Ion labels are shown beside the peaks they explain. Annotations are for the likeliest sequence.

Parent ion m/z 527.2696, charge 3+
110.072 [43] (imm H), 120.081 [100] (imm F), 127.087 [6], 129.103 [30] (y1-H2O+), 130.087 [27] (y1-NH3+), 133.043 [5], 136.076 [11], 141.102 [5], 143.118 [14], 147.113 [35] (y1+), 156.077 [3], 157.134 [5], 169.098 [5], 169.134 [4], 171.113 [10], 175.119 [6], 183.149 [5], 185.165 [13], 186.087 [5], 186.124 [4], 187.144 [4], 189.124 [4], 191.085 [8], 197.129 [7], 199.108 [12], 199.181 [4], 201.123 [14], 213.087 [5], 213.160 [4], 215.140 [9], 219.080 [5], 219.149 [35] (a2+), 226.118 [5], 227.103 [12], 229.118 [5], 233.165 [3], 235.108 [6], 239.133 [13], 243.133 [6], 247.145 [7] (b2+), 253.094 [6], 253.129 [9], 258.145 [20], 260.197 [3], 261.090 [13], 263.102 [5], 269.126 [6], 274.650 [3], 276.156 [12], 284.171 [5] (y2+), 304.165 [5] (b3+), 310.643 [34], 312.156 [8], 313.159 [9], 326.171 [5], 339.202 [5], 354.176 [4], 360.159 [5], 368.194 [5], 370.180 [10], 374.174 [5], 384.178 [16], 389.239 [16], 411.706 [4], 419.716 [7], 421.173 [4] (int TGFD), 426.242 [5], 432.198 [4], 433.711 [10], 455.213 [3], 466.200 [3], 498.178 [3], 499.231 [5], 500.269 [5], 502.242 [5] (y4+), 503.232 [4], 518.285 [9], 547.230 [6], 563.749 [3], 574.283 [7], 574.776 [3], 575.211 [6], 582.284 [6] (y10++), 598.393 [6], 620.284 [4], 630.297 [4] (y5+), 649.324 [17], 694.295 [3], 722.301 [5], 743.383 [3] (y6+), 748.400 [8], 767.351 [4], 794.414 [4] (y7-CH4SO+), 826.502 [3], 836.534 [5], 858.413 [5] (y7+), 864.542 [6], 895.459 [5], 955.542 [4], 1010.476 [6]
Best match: FVGLTGFDIQAM[+15.9949]HK
Certainty: 99%
Modifications: oxidation on M12; Elemental formula: C72H110N18O20S; Theoretical neutral mass: 1578.7864 Da; Precursor error: +0.3 ppm; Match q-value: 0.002; Taxon: Caenorhabditis elegans; Stretches of unproven order: F1-V2, T5-F7, A11-M12
Further peaks fit a co-eluting peptide: M[+15.9949]ANVHDFVMELEK (3+, m/z 526.92): b2+ 219.080, y2+ 276.156, y3+ 389.239, y4+ 518.285, y5+ 649.324, y7+ 895.459

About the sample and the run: Organisms in this study: Caenorhabditis elegans and Homo sapiens. The protease here was trypsin. Acquisition: HCD on Q Exactive HF.